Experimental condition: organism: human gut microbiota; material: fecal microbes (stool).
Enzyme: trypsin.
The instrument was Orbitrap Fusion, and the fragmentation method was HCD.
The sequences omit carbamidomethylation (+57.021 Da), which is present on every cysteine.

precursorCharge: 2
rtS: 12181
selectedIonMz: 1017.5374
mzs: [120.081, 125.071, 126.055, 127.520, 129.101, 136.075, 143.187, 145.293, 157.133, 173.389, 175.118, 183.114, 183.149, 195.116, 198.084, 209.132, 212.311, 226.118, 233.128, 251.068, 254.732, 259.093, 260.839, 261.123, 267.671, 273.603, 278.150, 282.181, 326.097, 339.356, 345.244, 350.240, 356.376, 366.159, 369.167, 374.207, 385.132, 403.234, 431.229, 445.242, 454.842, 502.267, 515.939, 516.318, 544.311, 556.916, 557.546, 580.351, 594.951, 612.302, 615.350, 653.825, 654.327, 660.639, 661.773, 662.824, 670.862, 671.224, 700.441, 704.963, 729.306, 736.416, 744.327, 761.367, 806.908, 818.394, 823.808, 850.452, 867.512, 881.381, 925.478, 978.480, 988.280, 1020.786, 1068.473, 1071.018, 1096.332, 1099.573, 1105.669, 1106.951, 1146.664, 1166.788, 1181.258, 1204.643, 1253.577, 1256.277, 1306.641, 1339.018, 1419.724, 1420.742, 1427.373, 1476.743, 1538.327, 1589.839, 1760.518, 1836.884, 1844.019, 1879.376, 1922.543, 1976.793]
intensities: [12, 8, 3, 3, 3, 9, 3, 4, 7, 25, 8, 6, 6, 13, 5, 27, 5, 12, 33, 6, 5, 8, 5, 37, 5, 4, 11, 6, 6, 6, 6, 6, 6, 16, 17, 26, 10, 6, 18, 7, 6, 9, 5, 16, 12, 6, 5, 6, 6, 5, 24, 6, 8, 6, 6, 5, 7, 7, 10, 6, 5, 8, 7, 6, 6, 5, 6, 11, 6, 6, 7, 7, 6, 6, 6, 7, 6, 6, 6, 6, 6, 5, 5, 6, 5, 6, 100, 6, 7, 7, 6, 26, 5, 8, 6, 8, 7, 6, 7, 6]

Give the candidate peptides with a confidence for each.
ALPYLGLPTEENPFLGFR, probability 99%

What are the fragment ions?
{"immonium F": 120.081, "immonium Y": 136.075, "a2": 157.133, "y1": 175.118, "b3": 282.181, "int. LPY": 374.207, "int. PYLG": 431.229, "b4": 445.242, "int. PYLGL": 544.311, "b6": 615.350, "y11(2+)": 653.825, "y11(2+) isotope": 654.327, "y6": 736.416, "y7": 850.452, "y16(2+)": 925.478, "y11": 1306.641, "y12": 1419.724, "y13": 1476.743, "y14": 1589.839}

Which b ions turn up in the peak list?
b3, b4 and b6.

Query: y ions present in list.
y1, y6, y7, y11, y12, y13, y14 and y16.